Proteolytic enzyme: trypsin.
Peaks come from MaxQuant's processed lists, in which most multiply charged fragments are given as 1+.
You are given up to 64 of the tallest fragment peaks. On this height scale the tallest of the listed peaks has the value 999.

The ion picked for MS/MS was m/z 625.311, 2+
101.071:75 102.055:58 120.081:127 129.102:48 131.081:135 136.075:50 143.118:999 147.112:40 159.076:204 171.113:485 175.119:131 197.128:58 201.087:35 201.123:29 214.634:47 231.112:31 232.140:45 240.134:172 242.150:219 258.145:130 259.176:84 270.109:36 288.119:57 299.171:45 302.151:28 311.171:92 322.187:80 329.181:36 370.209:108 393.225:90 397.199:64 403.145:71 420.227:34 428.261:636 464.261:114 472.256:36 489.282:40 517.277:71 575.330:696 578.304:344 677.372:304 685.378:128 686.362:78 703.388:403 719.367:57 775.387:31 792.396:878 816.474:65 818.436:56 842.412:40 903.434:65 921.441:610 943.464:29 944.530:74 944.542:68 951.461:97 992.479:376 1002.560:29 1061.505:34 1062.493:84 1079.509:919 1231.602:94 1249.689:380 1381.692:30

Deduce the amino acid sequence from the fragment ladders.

The uncharged mass of the precursor at m/z 625.311 (2+) is 1248.607 Da.

In the y series, reading runs from the C-terminus and begins at water plus a proton (19.018):
y1 175.119: +156.101 = R
y2 322.187: +147.068 = F
y3 393.225: +71.038 = A
y4 464.261: +71.036 = A
y5 578.304: +114.043 = N
y6 677.372: +99.068 = V
y7 792.396: +115.024 = D
y8 921.441: +129.045 = E
y9 992.479: +71.038 = A
y10 1079.509: +87.030 = S
From the final y ion to the full peptide (MH+): 170.11 = a gap that could be A + V, or G + L/I

b series, N-terminal end first, starting from the mass of a proton (1.007):
b2 171.113: +170.106 = a gap that could be A + V, or G + L/I
b3 258.145: +87.032 = S
b4 329.181: +71.036 = A

Reading, N- to C-terminus: [170.106 Da]SAEDVNAAFR (unresolved stretches are given as masses).

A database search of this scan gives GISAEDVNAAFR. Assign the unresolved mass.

170.106: GI, 170.106 by calculation
The peptide's calculated mass is 1248.610 Da.

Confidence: 99%
Peak identities:
a2 143.118
y10 1079.509
y7 792.396
y8 921.441
b2 171.113
y9 992.479
y5 578.304
y6 677.372
int(SA) 159.076
b3-H2O 240.134
int(SA-CO) 131.081
y1 175.119
b3 258.145
Imm-F 120.081
y4 464.261
b4-H2O 311.171
y3 393.225
y10-NH3 1062.493
y2 322.187
int(SAED) 403.145
y8-H2O 903.434
Imm-E 102.055
int(SAE) 288.119
int(SAE-H2O) 270.109
b4 329.181
int(AE) 201.087
y10-H2O 1061.505
int(IS) 201.123